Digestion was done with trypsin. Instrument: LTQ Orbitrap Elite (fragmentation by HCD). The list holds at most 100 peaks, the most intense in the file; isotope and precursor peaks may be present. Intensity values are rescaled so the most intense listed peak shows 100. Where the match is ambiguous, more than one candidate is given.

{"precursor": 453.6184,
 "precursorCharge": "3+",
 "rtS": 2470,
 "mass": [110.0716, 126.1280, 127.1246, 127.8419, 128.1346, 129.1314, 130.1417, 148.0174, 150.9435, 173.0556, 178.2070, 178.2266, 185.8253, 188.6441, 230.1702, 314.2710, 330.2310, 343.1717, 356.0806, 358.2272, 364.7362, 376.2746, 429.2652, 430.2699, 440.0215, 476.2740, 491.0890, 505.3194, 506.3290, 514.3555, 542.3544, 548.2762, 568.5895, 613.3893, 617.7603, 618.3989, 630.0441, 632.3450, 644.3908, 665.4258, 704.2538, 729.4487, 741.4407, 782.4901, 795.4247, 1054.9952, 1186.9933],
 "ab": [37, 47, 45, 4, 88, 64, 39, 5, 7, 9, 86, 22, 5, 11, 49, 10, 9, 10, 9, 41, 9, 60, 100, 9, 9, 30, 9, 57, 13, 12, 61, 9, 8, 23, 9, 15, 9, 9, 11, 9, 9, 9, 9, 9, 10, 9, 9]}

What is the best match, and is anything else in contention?
[TMT6plex]-QALAQLEK[TMT6plex] (prob. 0.99)

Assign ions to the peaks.
ion	m/z
b2	429.2652
reporter	128.1346
reporter	129.1314
b3	542.3544
y1	376.2746
y2	505.3194
tag ion	230.1702
reporter	126.1280
reporter	127.1246
b1	358.2272
reporter	130.1417
b4	613.3893
y3	618.3989
a3	514.3555
y1++	188.6441
y4-NH3	729.4487
b5	741.4407
b2 13C	430.2699
a1	330.2310

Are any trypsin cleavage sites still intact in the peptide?
There are none.

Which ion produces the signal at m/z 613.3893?
The ion at m/z 613.3893 is b4, corresponding to the first 4 residues (QALA), charge 1+.

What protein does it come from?
Voltage-dependent L-type calcium channel subunit beta-1 (Cacnb1, Q8R3Z5), residues 88 to 95.